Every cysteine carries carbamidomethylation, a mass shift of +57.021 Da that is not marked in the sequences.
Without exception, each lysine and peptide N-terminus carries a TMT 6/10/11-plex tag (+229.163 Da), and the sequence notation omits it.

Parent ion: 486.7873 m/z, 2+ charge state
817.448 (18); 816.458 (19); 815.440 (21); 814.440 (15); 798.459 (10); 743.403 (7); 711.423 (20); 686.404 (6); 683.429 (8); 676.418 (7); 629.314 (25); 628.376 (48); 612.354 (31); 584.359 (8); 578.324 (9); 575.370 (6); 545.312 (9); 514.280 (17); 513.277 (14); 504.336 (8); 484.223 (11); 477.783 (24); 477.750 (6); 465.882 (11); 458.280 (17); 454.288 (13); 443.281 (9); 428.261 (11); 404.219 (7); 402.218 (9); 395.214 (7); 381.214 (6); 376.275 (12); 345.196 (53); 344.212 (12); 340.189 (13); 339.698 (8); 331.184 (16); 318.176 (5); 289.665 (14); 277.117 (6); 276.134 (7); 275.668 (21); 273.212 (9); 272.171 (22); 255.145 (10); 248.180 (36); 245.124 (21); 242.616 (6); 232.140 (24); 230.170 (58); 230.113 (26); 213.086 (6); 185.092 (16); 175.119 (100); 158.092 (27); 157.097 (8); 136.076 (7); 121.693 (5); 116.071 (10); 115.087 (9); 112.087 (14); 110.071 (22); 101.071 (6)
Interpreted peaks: 175.119 is y1 +R, 628.376 is y6, 345.196 is b1 +D, 402.218 is b2 +G, 612.354 is b4 +PL, 711.423 is b5 +V, 798.459 is b6 +S, 158.092 is y1-NH3, 245.124 is y2-NH3, 584.359 is a4, 683.429 is a5, 477.783 is p-H2O++, 112.087 is imm R-NH3, 230.170 is cleaved tag
Hits:
  DGPLVSR: 0.95
Modified residues: only the fixed ones | Elemental formula: C39[13C]4H74N11[15N]O13 | Calculated monoisotopic mass: 971.5603 Da | Mass error: -0.2 ppm | Explained intensity: 41% | Cleavages seen: 5 of 6 | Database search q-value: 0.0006 | From protein: Protein-glutamate methylesterase/protein-glutamine glutaminase (cheB, A0ABX6NEV8) | Organism: Oceanidesulfovibrio marinus | Observed mass: 971.560 Da

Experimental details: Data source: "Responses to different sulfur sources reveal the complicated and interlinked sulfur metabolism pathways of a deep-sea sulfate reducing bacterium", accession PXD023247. The material is from Oceanidesulfovibrio marinus. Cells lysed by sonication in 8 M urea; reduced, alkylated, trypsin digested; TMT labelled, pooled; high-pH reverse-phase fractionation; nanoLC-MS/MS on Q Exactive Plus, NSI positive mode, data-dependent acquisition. Recorded for this sample: run type: fraction series; strain: CS1; material: cells. Proteins were proteolysed with trypsin. Which instrument and fragmentation? Q Exactive Plus and HCD.